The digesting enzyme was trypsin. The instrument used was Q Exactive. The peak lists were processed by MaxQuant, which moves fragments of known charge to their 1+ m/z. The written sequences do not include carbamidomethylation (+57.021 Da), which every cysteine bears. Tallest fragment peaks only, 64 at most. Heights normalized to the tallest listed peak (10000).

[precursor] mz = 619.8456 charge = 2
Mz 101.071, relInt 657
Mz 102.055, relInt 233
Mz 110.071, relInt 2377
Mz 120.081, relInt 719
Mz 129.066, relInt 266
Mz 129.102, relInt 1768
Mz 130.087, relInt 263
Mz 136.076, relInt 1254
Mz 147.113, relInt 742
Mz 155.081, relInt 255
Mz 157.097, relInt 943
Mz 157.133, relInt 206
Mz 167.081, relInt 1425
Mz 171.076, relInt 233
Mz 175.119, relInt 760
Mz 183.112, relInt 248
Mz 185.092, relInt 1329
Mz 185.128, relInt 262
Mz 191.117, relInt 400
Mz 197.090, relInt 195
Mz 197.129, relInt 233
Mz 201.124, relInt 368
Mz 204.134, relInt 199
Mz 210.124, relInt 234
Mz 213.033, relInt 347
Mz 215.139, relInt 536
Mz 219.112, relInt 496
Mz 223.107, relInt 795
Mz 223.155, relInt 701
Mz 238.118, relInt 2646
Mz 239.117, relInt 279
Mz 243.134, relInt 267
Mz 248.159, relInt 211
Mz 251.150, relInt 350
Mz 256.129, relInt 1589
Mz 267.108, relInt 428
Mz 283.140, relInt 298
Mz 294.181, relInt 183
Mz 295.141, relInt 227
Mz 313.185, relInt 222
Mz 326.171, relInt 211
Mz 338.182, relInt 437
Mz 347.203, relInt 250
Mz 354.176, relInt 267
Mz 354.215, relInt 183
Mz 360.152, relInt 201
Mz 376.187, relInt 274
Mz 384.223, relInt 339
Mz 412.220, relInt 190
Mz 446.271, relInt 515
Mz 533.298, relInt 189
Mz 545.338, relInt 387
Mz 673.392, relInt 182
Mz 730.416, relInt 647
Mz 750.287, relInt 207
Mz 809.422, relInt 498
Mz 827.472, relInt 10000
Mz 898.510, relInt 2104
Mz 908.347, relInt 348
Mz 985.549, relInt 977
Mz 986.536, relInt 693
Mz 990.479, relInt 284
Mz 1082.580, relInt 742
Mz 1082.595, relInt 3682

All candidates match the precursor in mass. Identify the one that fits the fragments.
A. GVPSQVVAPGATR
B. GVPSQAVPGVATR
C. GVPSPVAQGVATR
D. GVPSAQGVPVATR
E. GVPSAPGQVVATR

Candidate E, GVPSAPGQVVATR. How many b and y ions match? 6 for A, 7 for B, 7 for C, 9 for D and 12 for E.

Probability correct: 0.99
Peak labels:
175.12  y1 +R
347.20  y3 +AT
446.27  y4 +V
545.34  y5 +V
673.39  y6 +Q
730.42  y7 +G
827.47  y8 +P
898.51  y9 +A
985.55  y10 +S
1082.60  y11 +P
157.10  b2 +GV
412.22  b5 +PSA
129.10  a2
384.22  a5
155.08  internal PG
167.08  internal PS-H2O
185.09  internal PS
197.13  internal VP
238.12  internal PSA-H2O
256.13  internal PSA
283.14  internal PGQ
354.18  internal APGQ
101.07  Imm-Q